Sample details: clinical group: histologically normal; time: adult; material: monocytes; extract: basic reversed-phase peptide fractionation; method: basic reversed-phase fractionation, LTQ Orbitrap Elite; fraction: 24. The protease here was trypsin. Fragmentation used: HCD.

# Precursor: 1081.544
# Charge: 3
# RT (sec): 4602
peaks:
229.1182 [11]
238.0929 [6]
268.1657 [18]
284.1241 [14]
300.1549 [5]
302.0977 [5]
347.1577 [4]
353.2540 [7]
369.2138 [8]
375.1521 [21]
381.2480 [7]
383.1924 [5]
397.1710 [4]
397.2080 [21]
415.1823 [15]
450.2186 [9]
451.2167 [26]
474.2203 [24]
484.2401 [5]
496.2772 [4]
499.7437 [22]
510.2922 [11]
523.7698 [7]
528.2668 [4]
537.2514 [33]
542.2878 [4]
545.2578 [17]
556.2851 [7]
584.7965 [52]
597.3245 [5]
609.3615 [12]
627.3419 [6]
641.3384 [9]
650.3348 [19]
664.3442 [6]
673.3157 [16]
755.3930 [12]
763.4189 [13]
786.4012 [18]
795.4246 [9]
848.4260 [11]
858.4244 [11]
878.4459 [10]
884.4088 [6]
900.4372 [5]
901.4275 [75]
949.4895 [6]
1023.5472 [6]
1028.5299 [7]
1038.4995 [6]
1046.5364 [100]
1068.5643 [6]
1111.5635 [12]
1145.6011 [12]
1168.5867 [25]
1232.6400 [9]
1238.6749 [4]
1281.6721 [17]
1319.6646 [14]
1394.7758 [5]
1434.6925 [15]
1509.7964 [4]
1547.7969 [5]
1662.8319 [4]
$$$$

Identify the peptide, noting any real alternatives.
(+43.01)-GHHVAQLDPLGILDADLDSSVPADIISSTDK
Probability: 0.99
Runners-up: -

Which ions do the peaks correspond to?
1046.5364 = y(10) | 901.4275 = b(8) | 584.7965 = b(11)++ | 537.2514 = y(5) | 451.2167 = b(8)++ | 1168.5867 = b(11) | 474.2203 = b(4) | 499.7437 = b(9)++ | 375.1521 = b(3) | 397.2080 = int PADI | 650.3348 = y(6) | 268.1657 = int PLG | 786.4012 = b(7) | 545.2578 = b(5) | 1281.6721 = b(12) | 673.3157 = b(6) | 415.1823 = int LDAD | 1434.6925 = y(14) | 284.1241 = int PAD | 1319.6646 = y(13) | 763.4189 = y(7) | 1111.5635 = b(10) | 755.3930 = b(14)++ | 609.3615 = int PLGILD | 1145.6011 = y(11) | 848.4260 = b(16)++ | 510.2922 = int PADII | 229.1182 = int LD | 858.4244 = y(17)-H2O++ | 878.4459 = y(8) | 1232.6400 = y(12) | 450.2186 = y(4) | 641.3384 = b(12)++ | 523.7698 = y(10)++ | 556.2851 = b(10)++ | 381.2480 = int PLGI | 1028.5299 = y(10)-H2O | 884.4088 = b(8)-NH3 | 238.0929 = b(2) | 949.4895 = y(9) | 383.1924 = int DPLG | 302.0977 = int DAD | 300.1549 = int LDA | 597.3245 = int PADIIS | 347.1577 = a(3)